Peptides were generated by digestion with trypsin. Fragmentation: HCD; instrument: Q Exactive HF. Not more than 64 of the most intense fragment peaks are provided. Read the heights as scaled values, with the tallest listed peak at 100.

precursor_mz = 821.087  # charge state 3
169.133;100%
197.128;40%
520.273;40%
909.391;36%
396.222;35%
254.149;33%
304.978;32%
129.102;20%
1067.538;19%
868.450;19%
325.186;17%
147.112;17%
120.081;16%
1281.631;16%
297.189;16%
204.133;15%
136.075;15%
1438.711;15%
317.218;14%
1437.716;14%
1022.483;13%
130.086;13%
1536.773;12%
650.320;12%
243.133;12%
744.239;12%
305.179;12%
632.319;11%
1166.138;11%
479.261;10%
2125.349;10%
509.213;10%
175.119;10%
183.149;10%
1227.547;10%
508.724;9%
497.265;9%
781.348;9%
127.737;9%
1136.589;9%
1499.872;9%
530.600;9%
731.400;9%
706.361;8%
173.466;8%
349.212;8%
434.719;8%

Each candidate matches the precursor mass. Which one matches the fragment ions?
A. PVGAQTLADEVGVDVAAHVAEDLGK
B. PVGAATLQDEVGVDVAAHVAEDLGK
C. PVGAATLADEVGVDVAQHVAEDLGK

C fits best.

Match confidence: near certain
Fragment assignments: a2 169.133 | b2 197.128 | b5 396.222 | b3 254.149 | y1-H2O 129.102 | y10 1067.538 | y8 868.450 | b4 325.186 | y1 147.112 | y12 1281.631 | a4 297.189 | y2 204.133 | y14 iso1 1438.711 | y3 317.218 | y14 1437.716 | y1-NH3 130.086 | y15 1536.773 | y6 632.319 | b6-H2O 479.261 | b6 497.265 | y7 731.400 | y8++ 434.719